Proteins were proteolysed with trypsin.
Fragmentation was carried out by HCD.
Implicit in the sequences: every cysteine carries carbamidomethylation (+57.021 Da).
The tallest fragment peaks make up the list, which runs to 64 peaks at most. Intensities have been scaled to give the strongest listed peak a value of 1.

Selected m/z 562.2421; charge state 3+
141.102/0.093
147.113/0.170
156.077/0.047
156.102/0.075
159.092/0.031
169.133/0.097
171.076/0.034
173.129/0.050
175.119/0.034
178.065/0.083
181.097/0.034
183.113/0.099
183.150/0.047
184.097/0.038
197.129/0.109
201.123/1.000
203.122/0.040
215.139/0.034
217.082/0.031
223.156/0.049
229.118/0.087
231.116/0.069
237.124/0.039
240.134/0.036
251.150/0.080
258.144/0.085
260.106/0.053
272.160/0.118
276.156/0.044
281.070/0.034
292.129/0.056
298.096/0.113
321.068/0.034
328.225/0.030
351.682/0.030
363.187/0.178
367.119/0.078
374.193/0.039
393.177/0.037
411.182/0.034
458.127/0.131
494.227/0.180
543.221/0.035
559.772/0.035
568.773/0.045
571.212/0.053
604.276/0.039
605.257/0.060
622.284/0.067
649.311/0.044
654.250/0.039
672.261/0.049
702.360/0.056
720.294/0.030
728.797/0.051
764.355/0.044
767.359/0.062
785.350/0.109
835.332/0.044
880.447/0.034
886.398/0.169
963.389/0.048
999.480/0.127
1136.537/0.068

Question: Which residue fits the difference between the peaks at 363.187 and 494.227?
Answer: Peak-to-peak difference 131.040; matches methionine (M), residue mass 131.040.

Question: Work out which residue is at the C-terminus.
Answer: Lysine, i.e. K.

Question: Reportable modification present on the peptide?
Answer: No reportable modification.

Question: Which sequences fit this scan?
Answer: DLCCHLTYQMSEK (prob. 99%)

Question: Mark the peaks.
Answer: y1 at 147.11, y2 at 276.16, y3 at 363.19, y4 at 494.23, y5 at 622.28, y6 at 785.35, y6^2 at 393.18, y7 at 886.40, y8 at 999.48, y9 at 1136.54, y9^2 at 568.77, y11^2 at 728.80, b2 at 229.12, y2-H2O at 258.14, y5-H2O at 604.28, y5-NH3 at 605.26, y9-H2O^2 at 559.77, y11-NH3^2 at 720.29, a2 at 201.12, int(LT-H2O) at 197.13, int(LT) at 215.14, int(SE) at 217.08, int(HL-CO) at 223.16, int(HL) at 251.15, int(QM) at 260.11, int(YQ) at 292.13, int(CH) at 298.10, int(CC) at 321.07, int(CHL) at 411.18, int(CCH) at 458.13, int(LCCH) at 571.21

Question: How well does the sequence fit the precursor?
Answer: We calculate m/z 562.2424, so the error is -0.6 ppm.

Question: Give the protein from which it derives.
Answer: CN hydrolase domain-containing protein (A0A9L0RVT4), residues 365 to 377.

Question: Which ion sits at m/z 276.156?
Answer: The peak at m/z 276.156 is y2: the last 2 residues (EK), charge 1+.